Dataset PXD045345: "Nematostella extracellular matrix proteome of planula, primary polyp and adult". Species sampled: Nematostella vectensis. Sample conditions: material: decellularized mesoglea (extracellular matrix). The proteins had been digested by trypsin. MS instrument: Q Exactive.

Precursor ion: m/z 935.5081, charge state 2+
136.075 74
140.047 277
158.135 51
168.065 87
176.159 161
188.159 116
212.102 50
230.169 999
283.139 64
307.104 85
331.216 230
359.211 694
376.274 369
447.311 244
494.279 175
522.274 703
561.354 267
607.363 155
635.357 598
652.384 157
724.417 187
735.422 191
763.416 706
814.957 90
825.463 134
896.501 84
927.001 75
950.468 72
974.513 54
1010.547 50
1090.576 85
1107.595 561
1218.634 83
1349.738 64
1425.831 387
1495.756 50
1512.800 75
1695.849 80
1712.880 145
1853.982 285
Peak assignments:
- y(1), 376.27
- y(2), 447.31
- y(3), 561.35
- y(4), 724.42
- y(5), 825.46
- y(6), 896.50
- y(7), 1010.55
- y(8), 1107.60
- b(1), 359.21
- b(2), 522.27
- b(3), 635.36
- b(4), 763.42
- b(6), 974.51
- y(8)-NH3, 1090.58
- y(9)-NH3, 1218.63
- a(1), 331.22
- a(2), 494.28
- a(3), 607.36
- a(4), 735.42
- p-NH3²⁺, 927.00
- internal PN, 212.10
- internal PNA, 283.14
- immonium Y, 136.08
- intact tag, 230.17
Candidate sequences:
* (+229.16)-EYLQPNATYNAK(+229.16), 99%
Mods: a TMT 6/10/11-plex tag on the N-terminus and a TMT 6/10/11-plex tag on K12; Chemical formula: C79[13C]8H134N18[15N]2O25; Calculated mass: 1869.0038 Da; Mass error: -1.2 ppm; Bonds covered: 11 of 11; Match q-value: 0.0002; Protein match: Uncharacterized protein (NEMVEDRAFT_v1g160716, A7RMW0); Species: Nematostella vectensis; Observed mass: 1869.002 Da; Order not shown by the fragments: none